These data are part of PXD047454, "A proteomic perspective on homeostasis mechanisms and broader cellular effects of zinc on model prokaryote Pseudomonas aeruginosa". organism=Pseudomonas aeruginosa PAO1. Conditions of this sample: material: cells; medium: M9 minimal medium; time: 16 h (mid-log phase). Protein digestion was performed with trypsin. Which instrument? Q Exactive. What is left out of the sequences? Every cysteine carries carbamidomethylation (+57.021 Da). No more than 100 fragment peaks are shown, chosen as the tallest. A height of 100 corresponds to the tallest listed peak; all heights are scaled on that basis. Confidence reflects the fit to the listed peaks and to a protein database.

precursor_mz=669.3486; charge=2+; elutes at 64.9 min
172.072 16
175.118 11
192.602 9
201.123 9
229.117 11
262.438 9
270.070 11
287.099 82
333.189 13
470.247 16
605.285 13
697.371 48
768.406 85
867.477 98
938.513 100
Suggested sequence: GNDLAVANIHASR [near certain, 99%]
PTMs: none | Elemental formula: C55H92N20O19 | Matched intensity: 94% | Bonds covered: 9 of 12 | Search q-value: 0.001 | From protein: Large ribosomal subunit protein bL25 (rplY, Q9HVC4) | Residues: 179-191 | Measured neutral mass: 1336.683 Da | Residues the ladder does not order: G1-N2, N8-I9, A11-S12
Peak labels:
y9 938.513
y8 867.477
y7 768.406
b3 287.099
y6 697.371
b2 172.072
y4 470.247
y3 333.189
b3-NH3 270.070
y1 175.118
DL internal 229.117
DL-CO internal 201.123